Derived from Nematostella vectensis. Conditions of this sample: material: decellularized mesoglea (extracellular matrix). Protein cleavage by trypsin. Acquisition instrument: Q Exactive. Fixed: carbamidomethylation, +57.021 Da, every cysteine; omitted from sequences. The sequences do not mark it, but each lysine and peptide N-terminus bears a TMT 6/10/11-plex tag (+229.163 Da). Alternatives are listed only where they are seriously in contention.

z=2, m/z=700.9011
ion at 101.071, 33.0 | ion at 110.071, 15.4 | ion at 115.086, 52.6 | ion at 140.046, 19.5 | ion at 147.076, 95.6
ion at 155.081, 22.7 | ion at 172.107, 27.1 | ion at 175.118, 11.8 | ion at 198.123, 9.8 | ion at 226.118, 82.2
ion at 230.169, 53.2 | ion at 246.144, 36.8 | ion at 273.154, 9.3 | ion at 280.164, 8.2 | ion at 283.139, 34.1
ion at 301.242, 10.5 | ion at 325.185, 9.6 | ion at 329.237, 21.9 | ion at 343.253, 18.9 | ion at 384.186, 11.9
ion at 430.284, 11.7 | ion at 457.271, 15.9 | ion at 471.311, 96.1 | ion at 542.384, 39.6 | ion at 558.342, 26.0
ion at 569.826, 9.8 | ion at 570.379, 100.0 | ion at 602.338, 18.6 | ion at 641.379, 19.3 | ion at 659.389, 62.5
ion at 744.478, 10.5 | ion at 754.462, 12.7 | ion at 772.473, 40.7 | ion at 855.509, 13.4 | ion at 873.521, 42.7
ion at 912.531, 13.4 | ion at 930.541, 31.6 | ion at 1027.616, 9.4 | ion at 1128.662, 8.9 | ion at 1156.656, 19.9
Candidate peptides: {"VTQTLTGPQVQ": "99%"}
Mods: only the fixed ones; Formula: C58[13C]4H106N15[15N]O20; Calculated monoisotopic mass: 1399.7874 Da; Mass error: +0.2 ppm; Share of listed intensity explained: 50%; From protein: Uncharacterized protein (NEMVEDRAFT_v1g224395, A7TA59); Protein's organism: Nematostella vectensis; Neutral mass: 1399.788 Da; Termini: one end was not made by the enzyme; Stretches of unproven order: P8-Q9
Assignments:
| m/z | ion |
|---|---|
| 147.076 | y1 |
| 246.144 | y2 |
| 329.237 | b1 |
| 430.284 | b2 |
| 558.342 | b3 |
| 659.389 | b4 |
| 772.473 | b5 |
| 873.521 | b6 |
| 930.541 | b7 |
| 641.379 | b4-H2O |
| 754.462 | b5-H2O |
| 855.509 | b6-H2O |
| 912.531 | b7-H2O |
| 301.242 | a1 |
| 744.478 | a5 |
| 283.139 | internal GPQ |
| 325.185 | internal PQV |
| 384.186 | internal TGPQ |
| 101.071 | imm(Q) |
| 230.169 | tag ion |